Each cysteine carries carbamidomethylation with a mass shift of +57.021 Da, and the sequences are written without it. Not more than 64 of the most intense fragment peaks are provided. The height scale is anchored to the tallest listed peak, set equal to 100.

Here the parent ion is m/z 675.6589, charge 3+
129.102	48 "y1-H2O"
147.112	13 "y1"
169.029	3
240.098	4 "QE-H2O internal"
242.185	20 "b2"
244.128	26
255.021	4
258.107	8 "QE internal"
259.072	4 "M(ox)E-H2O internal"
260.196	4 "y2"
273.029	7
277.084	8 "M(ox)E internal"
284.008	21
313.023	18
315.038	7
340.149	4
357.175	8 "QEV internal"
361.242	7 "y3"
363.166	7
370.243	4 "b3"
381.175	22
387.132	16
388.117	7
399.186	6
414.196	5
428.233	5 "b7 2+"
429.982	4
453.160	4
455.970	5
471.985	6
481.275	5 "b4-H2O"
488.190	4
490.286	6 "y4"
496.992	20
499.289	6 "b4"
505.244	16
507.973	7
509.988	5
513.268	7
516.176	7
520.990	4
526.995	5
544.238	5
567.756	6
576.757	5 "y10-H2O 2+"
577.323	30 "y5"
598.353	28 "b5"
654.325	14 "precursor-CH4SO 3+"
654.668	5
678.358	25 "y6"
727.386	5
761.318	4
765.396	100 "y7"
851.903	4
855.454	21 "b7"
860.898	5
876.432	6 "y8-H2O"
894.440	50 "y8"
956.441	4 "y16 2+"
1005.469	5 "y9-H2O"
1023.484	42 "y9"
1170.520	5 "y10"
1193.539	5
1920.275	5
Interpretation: LKQEVEQM(ox)EESTSETLK [almost certain]
Modified residues: oxidation on M8
Bond coverage: 15 of 16
Protein's organism: Homo sapiens
Order not shown by the fragments: E6-Q7

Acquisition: Organism: Homo sapiens. The peptides result from digestion with trypsin. Ion dissociation was performed by HCD.